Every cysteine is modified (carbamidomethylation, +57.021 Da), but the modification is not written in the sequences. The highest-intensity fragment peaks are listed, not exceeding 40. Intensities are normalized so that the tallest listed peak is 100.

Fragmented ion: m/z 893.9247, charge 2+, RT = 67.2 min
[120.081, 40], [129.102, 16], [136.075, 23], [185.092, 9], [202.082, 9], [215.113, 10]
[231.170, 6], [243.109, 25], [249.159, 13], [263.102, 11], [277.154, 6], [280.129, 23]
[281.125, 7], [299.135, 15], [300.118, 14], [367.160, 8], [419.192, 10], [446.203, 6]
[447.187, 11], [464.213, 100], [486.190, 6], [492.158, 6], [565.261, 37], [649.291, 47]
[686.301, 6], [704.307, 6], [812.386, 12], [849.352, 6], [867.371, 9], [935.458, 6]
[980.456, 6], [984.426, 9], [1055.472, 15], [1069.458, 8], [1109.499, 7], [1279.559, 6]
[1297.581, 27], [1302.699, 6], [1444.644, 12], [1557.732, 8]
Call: LYSSSDDVIELTPSNF
Estimated confidence: 99%
Chemical formula: C79H119N17O30 | Monoisotopic mass: 1785.8309 Da | Share of listed intensity explained: 56% | Cleavages seen: 8 of 15 | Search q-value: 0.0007 | Precursor neutral mass: 1785.835 Da | Order not shown by the fragments: L1-Y2, S3-V8, N15-F16
Peaks accounted for:
120.081: immonium F
136.075: immonium Y
185.092: int PS
202.082: int SN
249.159: a2+
263.102: y2-NH3+
277.154: b2+
280.129: y2+
281.125: int PSN-H2O
299.135: int PSN
367.160: y3+
446.203: y4-H2O+
447.187: y4-NH3+
464.213: y4+
565.261: y5+
867.371: b8+
980.456: b9+
1109.499: b10+

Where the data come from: The sample under study is from Mus musculus. The sample: extract: 80% acetonitrile supernatant, HLB solid phase extraction, reduced and alkylated peptides. Enzyme: none (no digestion step). The spectra were recorded on Q Exactive.